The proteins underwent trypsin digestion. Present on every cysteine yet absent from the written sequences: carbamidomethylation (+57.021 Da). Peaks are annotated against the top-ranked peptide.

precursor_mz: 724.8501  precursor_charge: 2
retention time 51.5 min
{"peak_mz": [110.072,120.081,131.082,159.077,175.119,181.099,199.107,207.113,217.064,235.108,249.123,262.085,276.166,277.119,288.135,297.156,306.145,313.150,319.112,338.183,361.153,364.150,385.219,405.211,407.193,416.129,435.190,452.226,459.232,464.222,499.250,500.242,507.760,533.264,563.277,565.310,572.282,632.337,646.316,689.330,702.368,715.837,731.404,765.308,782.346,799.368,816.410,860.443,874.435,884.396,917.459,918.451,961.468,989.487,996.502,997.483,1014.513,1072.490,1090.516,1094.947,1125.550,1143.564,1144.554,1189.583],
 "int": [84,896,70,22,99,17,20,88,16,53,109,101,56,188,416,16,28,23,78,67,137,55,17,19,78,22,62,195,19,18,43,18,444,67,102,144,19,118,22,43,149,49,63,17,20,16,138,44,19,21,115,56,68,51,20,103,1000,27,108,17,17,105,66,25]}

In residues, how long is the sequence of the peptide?
Residues: 12.

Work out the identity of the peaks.
- 175.12: y1 +R
- 338.18: y2 +Y
- 452.23: y3 +N
- 565.31: y4 +I
- 702.37: y5 +H
- 816.41: y6 +N
- 917.46: y7 +T
- 459.23: y7++
- 1014.51: y8 +P
- 507.76: y8++
- 1143.56: y9 +E
- 572.28: y9++
- 689.33: y11++ +SF
- 159.08: b2 +AS
- 306.15: b3 +F
- 435.19: b4 +E
- 884.40: b8
- 997.48: b9 +I
- 996.50: y8-H2O
- 1125.55: y9-H2O
- 563.28: y9-H2O++
- 288.14: b3-H2O
- 131.08: a2
- 407.19: a4
- 181.10: internal PT-H2O
- 199.11: internal PT
- 207.11: internal SF-CO
- 235.11: internal SF
- 249.12: internal FE-CO
- 277.12: internal FE
- 313.15: internal PTN
- 364.15: internal SFE
- 110.07: imm(H)
- 120.08: imm(F)

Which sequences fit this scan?
ASFEPTNHINYR (99%)
Further peaks fit a co-eluting peptide: M[Oxidation]NVESFNLDHTK [z=2] - b2 262.09, b3 361.15, y3 385.22, y8 961.47, y9 1090.52, y10 1189.58